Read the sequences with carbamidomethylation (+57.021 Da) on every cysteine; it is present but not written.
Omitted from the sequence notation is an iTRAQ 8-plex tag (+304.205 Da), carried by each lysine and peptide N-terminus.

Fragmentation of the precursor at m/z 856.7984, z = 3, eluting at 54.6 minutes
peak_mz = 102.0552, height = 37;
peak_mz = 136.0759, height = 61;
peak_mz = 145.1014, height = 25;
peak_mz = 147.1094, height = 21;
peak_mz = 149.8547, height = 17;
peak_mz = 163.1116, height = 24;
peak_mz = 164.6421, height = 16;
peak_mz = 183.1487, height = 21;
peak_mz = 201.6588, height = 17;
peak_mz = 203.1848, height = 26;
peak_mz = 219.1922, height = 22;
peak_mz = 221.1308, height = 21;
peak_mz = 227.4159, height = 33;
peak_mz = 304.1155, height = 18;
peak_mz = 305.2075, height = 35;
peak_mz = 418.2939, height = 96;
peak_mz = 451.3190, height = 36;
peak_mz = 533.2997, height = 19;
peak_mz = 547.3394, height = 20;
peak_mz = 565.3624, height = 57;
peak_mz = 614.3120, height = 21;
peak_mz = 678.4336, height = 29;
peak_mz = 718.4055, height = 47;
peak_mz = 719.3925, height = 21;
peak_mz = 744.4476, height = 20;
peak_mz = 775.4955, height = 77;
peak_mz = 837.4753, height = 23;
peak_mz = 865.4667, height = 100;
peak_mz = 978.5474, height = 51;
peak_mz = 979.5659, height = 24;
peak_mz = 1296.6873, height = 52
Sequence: IENGFLSESTFTYPLNK
Estimated confidence: 99%
Mods: only the fixed ones | Monoisotopic mass: 2567.3733 Da | Intensity explained: 60% | Bonds covered: 9 of 16 | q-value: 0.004 | Source protein: Complement factor H (CFH, A0A452FF76) | Protein's organism: Capra hircus
Peak labels: 102.06 imm. E | 136.08 imm. Y | 304.12 internal SES | 418.29 b1 | 451.32 y1 | 547.34 b2 | 565.36 y2 | 678.43 y3 | 718.41 b4 | 775.50 y4 | 837.48 a5 | 865.47 b5 | 978.55 b6

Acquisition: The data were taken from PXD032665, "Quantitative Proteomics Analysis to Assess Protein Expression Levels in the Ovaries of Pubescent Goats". The sample is from Capra hircus. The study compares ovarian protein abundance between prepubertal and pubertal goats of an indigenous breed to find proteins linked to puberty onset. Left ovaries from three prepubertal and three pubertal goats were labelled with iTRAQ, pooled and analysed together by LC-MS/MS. Experimental condition: strain: Anhui white goat; material: ovary; itraq mix: prepubertal and pubertal ovaries. The digestion used trypsin. Data acquired on Q Exactive HF.